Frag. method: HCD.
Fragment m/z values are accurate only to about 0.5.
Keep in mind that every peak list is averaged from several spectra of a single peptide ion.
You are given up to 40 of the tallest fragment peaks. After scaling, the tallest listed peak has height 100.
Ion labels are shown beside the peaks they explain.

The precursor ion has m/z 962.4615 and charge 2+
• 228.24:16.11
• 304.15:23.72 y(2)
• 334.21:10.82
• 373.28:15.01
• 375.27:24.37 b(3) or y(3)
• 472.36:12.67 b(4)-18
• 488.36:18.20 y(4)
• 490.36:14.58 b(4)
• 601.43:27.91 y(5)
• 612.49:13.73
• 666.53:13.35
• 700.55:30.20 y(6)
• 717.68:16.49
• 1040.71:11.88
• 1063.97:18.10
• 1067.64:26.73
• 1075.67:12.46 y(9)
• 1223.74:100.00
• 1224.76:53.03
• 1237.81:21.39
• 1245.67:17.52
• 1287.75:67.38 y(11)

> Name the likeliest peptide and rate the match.
WSTDFPDM(+15.99)LDVLLAER - 0.99